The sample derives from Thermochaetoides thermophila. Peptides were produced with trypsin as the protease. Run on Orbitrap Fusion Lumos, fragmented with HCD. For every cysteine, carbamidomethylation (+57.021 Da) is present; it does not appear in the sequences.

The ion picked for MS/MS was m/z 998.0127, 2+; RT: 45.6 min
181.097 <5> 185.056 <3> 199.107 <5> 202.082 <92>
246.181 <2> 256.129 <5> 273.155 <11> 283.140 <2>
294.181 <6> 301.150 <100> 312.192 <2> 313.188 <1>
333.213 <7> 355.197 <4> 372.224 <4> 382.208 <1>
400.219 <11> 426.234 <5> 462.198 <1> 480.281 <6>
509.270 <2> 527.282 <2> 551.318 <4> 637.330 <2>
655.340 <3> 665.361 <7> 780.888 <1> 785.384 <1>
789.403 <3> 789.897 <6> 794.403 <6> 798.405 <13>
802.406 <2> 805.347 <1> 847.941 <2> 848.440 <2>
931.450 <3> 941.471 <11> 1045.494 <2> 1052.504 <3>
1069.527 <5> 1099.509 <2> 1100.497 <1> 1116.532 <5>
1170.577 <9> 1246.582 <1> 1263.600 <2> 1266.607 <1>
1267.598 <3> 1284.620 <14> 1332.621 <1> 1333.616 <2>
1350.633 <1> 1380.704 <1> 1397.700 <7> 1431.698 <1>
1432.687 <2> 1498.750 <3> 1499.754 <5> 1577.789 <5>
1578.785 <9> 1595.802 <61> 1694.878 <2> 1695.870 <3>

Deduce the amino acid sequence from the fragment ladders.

The 2+ precursor ion, m/z 998.0127, has neutral mass 1994.011 Da.

The y series is read from the C-terminus and starts from water plus a proton (19.018):
y2 246.181: +227.163 = possibly K + V (order not shown)
y3 333.213: +87.032 = S
y4 480.281: +147.068 = F
y5 551.318: +71.037 = A
y6 665.361: +114.043 = N
y7 794.403: +129.042 = E
y8 941.471: +147.068 = F
y9 1069.527: +128.056 = Q
y10 1170.577: +101.050 = T
y11 1284.620: +114.043 = N
y12 1397.700: +113.080 = L/I
y13 1498.750: +101.050 = T
y14 1595.802: +97.052 = P
y15 1694.878: +99.076 = V
Remainder from the last y ion to MH+: 300.14 = possibly H + Y, or N + W (order not shown)

b ladder, read from the N-terminal end, beginning with a proton (1.007):
b2 202.082: +201.075 = possibly N + S (order not shown)
b3 301.150: +99.068 = V
b4 400.219: +99.069 = V

Sequence with mass gaps: (201.075 Da)VVPTLNTQFENAFS(227.163 Da). L is written for L/I.

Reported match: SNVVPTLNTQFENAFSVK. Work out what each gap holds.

201.075 = SN (calculated 201.075)
227.163 = VK (calculated 227.163)
Its calculated mass is 1994.011 Da, and the precursor gives 1994.011.

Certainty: very strong, 99%
Peak identities: 301.150 is b3 | 202.082 is b2 | 1595.802 is y14 | 1284.620 is y11 | 798.405 is y14++ | 941.471 is y8 | 273.155 is a3 | 400.219 is b4 | 1578.785 is y14-NH3 | 1170.577 is y10 | 333.213 is y3 | 1397.700 is y12 | 665.361 is y6 | 794.403 is y7 | 789.897 is y14-NH3++ | 294.181 is internal-PTL-H2O | 480.281 is y4 | 1577.789 is y14-H2O | 1069.527 is y9 | 426.234 is internal-PTLN | 199.107 is internal-PT | 181.097 is internal-PT-H2O | 1499.754 is y13 13C | 551.318 is y5 | 372.224 is a4 | 1498.750 is y13 | 655.340 is internal-PTLNTQ | 185.056 is b2-NH3 | 1052.504 is y9-NH3 | 1267.598 is y11-NH3 | 789.403 is y14-H2O++ | 1695.870 is y15 13C | 848.440 is y15++ 13C | 312.192 is internal-PTL | 847.941 is y15++ | 283.140 is b3-H2O | 246.181 is y2 | 1694.878 is y15 | 527.282 is internal-PTLNT | 313.188 is internal-NVV | 1266.607 is y11-H2O | 462.198 is internal-FENA | 382.208 is b4-H2O